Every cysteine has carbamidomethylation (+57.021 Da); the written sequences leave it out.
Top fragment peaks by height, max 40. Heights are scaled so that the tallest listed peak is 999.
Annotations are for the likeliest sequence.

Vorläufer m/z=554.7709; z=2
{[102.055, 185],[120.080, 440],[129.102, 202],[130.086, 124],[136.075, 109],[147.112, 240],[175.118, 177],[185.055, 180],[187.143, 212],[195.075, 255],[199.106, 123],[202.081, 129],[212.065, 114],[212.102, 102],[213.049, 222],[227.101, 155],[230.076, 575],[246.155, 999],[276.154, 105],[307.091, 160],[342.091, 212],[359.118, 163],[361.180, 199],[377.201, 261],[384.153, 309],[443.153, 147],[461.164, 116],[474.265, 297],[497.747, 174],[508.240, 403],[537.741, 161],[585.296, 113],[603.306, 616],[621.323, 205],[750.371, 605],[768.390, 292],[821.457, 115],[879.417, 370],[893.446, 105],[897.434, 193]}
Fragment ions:
mz,ion
147.112,y(1) +K
276.154,y(2) +E
377.201,y(3) +T
508.240,y(4) +M
621.323,y(5) +L
768.390,y(6) +F
897.434,y(7) +E
497.747,y(8)²⁺ +P
212.102,b(2) +NP
129.102,y(1)-H2O
130.086,y(1)-NH3
879.417,y(7)-H2O
195.075,b(2)-NH3
199.106,internal PE-CO
227.101,internal PE
102.055,E immonium
120.080,F immonium
Candidate: NPEFLMTEK, 99%
Modifications: none
Molecular formula: C49H77N11O16S
Calculated mass: 1107.5270 Da
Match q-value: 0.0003
Order not shown by the fragments: none

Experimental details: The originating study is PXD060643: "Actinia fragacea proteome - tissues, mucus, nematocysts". The sample material stems from Actinia fragacea. The sample: extract: SDT buffer protein extract, trypsin digest. Cleavage enzyme: trypsin. Mass spectrometer used: Q Exactive HF.